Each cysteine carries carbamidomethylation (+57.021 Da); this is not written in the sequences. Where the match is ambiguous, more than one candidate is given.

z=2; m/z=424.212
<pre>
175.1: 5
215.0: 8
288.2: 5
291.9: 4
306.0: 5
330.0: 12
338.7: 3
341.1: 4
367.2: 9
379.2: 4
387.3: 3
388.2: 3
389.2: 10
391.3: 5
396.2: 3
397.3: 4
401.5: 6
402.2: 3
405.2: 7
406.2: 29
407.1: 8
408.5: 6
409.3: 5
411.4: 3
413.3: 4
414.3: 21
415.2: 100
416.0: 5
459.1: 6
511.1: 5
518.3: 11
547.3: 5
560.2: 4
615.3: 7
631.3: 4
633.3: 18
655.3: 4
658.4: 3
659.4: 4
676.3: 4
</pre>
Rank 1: (+27.99)-SVDETLR (fairly confident)
Intensity explained: 53%
Assignments:
y(1) 175.1
y(2) 288.2
y(3) 389.2
y(4) 518.3
y(5) 633.3
b(2) 215.0
b(3) 330.0
b(4) 459.1
b(5) 560.2
y(5)-18 615.3
b(6)-18 655.3
p-18^2 415.2

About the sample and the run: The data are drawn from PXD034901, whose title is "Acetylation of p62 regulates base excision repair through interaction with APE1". The analysed material came from Homo sapiens. The sample: material: cells; genotype: Flag-p62 K264Q (acetylation-mimic) expression; treatment: pull-down bait Flag-p62-K264Q; extract: Flag-M2 affinity purification. Proteins were digested with trypsin. MS instrument: LTQ Orbitrap Elite | fragmentation: CID. Fragments were measured at unit resolution, so match them within 0.5 m/z.